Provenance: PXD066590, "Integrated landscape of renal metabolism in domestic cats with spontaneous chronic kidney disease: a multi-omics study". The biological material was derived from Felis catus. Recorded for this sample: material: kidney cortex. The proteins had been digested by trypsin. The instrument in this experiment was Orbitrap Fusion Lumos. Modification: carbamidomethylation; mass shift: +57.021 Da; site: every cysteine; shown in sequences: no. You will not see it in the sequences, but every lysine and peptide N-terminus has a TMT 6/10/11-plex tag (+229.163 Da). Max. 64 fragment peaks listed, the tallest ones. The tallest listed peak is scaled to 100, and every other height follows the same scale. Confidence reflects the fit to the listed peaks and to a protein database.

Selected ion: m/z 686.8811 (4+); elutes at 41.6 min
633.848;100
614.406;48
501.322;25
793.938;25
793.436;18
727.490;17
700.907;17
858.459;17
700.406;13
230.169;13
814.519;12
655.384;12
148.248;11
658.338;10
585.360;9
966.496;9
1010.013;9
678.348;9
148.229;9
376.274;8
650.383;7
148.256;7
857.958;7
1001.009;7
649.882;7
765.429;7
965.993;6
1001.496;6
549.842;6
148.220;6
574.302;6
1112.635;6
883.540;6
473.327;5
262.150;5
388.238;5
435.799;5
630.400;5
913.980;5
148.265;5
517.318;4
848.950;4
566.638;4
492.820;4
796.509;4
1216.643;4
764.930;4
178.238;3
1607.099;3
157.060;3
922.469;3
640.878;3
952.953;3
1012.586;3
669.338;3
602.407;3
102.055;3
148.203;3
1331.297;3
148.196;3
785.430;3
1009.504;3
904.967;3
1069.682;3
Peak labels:
  376.274 y1+ +K
  435.799 y3++ +HK
  492.820 y4++ +N
  549.842 y5++ +N
  585.360 y6++ +A
  649.882 y7++ +E
  700.406 y8++ +T
  764.930 y9++ +E
  793.436 y10++ +G
  857.958 y11++ +E
  965.993 y13++ +SE
  1009.504 y14++ +S
  388.238 b2+ +GT
  501.322 b3+ +I
  614.406 b4+ +L
  727.490 b5+ +I
  814.519 b6+ +S
  640.878 y7-H2O++
  848.950 y11-H2O++
  796.509 b6-H2O+
  883.540 b7-H2O+
  1012.586 b8-H2O+
  473.327 a3+
  102.055 imm(E)
  230.169 intact tag
  650.383 y7++ isotope
  700.907 y8++ isotope
  765.429 y9++ isotope
  793.938 y10++ isotope
  966.496 y13++ isotope
Likeliest peptide: GTILISSEEGETEANNHKK [0.99]
Chemical formula: C109[13C]12H201N28[15N]3O40; Theoretical neutral mass: 2743.4961 Da; Bond coverage: 15 of 18; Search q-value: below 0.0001; Protein: SUMO-activating enzyme subunit 2 (UBA2, A0ABI7XL37); Location: 487-505; Organism: Felis catus; Observed mass: 2743.495 Da